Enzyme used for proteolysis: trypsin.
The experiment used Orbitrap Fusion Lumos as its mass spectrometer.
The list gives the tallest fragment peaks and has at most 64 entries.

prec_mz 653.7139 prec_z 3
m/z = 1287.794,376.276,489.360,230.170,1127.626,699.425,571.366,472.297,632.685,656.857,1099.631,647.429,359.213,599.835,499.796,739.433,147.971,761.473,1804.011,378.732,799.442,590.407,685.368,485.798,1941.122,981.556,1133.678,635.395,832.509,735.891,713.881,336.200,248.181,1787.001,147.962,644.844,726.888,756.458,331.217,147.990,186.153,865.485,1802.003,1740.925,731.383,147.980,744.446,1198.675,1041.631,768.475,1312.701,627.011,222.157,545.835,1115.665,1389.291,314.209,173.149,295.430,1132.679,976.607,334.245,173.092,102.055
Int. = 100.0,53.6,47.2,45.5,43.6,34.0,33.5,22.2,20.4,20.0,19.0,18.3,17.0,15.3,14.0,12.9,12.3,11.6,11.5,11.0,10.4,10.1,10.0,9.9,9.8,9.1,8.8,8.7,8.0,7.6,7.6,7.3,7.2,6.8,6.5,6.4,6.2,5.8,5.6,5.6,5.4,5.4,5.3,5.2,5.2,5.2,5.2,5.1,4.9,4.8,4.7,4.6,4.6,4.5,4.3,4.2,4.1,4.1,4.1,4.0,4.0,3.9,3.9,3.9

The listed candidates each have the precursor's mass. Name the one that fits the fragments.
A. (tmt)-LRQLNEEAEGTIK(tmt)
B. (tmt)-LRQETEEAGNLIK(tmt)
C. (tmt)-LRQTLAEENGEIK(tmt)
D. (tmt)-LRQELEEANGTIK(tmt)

D.

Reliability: 99%
Fragment assignments:
376.276: y1 +K(tmt)
489.360: y2 +I
590.407: y3 +T
647.429: y4 +G
761.473: y5 +N
832.509: y6 +A
314.209: b3++ +(tmt)-LRQ
756.458: b4 +E
378.732: b4++
499.796: b6++ +LE
1127.626: b7 +E
599.835: b8++ +A
1312.701: b9 +N
656.857: b9++
685.368: b10++ +G
735.891: b11++ +T
744.446: y5-NH3
739.433: b4-NH3
981.556: b6-NH3
726.888: b11-H2O++
1099.631: a7
102.055: imm(E)
230.170: intact tag